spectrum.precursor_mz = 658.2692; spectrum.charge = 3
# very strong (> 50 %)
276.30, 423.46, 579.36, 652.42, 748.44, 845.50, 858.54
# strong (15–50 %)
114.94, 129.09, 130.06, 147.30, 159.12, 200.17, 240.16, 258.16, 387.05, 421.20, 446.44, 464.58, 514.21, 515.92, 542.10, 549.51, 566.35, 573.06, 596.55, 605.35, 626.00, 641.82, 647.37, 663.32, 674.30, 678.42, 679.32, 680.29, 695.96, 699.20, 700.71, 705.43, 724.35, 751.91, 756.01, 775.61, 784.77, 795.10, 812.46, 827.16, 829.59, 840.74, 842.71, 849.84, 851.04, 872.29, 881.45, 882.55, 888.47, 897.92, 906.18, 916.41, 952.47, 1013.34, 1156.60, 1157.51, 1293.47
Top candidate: EQFC(+57.02)DHPLEHC(+57.02)EDTR
Estimated probability: 99%
Runners-up: none
Molecular formula: C80H117N25O30S2; Theoretical neutral mass: 1971.7840 Da; Intensity explained: 27%; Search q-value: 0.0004; Protein match: Ankyrin repeat and SOCS box protein 1 (ASB1, Q9Y576); Position in protein: 26-40; Protein's organism: Homo sapiens
Ion assignments: y(2)+ at 276.30, y(12)++ at 784.77, y(13)++ at 858.54, b(2)+ at 258.16, b(8)++ at 514.21, y(11)-H2O++ at 695.96, b(2)-H2O+ at 240.16, y(10)++ or b(10)++ at 647.37, y(5)-NH3+ or b(5)-NH3+ at 663.32, y(5)+ or b(5)+ at 680.29, y(9)+ or b(9)+ at 1156.60, b(10)+ or y(10)+ at 1293.47, precursor-H2O+++ at 652.42

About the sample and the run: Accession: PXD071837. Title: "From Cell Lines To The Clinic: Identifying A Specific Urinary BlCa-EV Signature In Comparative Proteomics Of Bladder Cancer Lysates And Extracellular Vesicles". Material from Homo sapiens was analysed. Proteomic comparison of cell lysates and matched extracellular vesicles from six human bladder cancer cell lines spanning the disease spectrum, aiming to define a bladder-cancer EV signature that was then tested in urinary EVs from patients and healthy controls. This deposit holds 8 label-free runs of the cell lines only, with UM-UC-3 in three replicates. The protease here was trypsin. How were the spectra acquired? On Orbitrap Eclipse, using HCD. The fragment scans are low resolution (about ±0.5 m/z).